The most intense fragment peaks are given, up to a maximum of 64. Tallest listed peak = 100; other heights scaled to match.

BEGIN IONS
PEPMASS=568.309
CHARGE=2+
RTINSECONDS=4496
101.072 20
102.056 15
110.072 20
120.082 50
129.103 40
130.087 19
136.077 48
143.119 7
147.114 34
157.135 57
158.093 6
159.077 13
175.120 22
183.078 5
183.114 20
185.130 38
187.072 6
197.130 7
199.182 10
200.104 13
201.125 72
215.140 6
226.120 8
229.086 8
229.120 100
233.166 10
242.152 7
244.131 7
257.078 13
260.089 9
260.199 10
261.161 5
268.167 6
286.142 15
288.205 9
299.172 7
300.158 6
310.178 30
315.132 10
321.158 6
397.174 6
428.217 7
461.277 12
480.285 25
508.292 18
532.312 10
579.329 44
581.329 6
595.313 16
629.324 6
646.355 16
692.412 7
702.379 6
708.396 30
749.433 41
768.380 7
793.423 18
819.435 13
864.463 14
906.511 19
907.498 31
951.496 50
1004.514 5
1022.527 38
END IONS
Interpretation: IDAQLDGLYK
ID confidence: 99%
Competing matches: none
Mods: none
Chemical formula: C51H82N12O17
Monoisotopic mass: 1134.5921 Da
Backbone bonds with an ion: 8 of 9
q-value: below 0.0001
Measured neutral mass: 1134.603 Da
What each peak is: [(101.072, "imm(Q)"), (129.103, "y1-H2O+"), (130.087, "y1-NH3+"), (136.077, "imm(Y)"), (147.114, "y1+"), (201.125, "a2+"), (229.120, "b2+"), (286.142, "internal LDG"), (300.158, "b3+"), (310.178, "y2+"), (315.132, "internal DAQ"), (428.217, "b4+"), (480.285, "y4+"), (595.313, "y5+"), (708.396, "y6+"), (819.435, "y7-NH3+"), (907.498, "y8+"), (1004.514, "y9-H2O+"), (1022.527, "y9+")]

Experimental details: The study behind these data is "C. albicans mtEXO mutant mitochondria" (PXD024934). This one is from Candida albicans. Sample details: material: isolated mitochondria; extract: FASP trypsin digest. Protease: trypsin. These are HCD spectra acquired on LTQ Orbitrap Elite.